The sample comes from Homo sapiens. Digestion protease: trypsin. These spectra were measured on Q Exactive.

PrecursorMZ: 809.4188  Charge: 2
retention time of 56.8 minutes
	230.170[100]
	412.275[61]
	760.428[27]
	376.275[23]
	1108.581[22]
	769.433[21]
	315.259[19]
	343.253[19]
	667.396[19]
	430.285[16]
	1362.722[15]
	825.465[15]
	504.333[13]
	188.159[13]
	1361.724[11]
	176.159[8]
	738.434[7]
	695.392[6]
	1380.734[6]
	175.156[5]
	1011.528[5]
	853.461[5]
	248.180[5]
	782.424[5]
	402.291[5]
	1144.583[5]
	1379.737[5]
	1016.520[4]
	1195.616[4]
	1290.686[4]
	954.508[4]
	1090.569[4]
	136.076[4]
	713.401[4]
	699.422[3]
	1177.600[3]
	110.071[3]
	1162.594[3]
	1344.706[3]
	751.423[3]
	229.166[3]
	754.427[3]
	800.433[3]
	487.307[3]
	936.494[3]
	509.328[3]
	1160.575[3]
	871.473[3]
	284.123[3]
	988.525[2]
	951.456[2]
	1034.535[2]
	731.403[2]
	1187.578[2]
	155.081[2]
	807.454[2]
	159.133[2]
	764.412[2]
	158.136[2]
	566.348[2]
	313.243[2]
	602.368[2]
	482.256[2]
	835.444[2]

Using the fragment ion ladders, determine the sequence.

The precursor ion (m/z 809.4188, charge 2+) has a neutral mass of 1616.823 Da.

y ladder (C-terminus first), start = water + proton (19.018):
y1 376.275: +357.257 = K(+229.16)
y2 504.333: +128.058 = Q
y3 667.396: +163.063 = Y
y4 738.434: +71.038 = A
y5 825.465: +87.031 = S
y6 954.508: +129.043 = E
y7 1011.528: +57.020 = G
y8 1108.581: +97.053 = P
Final y -> MH+: 509.25 = unidentified residues

The steps fix {509.25}PGESAYQK(tmt), where a mass stands for residues that they leave open.

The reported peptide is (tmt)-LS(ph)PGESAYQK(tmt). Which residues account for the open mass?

Gap 509.25 -> (tmt)-LS(ph) (509.245)
Total: 1616.822 Da calculated, 1616.823 Da from the precursor.

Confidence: very high, 99%
Fragment ions: 376.275 is y1, 504.333 is y2, 667.396 is y3, 738.434 is y4, 825.465 is y5, 954.508 is y6, 1011.528 is y7, 1108.581 is y8, 343.253 is b1, 487.307 is y2-NH3, 807.454 is y5-H2O, 936.494 is y6-H2O, 1090.569 is y8-H2O, 1177.600 is y9-H3PO4, 412.275 is b2-H3PO4, 509.328 is b3-H3PO4, 566.348 is b4-H3PO4, 695.392 is b5-H3PO4, 782.424 is b6-H3PO4, 853.461 is b7-H3PO4, 1016.520 is b8-H3PO4, 1144.583 is b9-H3PO4, 315.259 is a1, 482.256 is a2, 760.428 is precursor-H3PO4++, 155.081 is int(PG), 284.123 is int(PGE), 136.076 is Y immonium, 230.170 is intact tag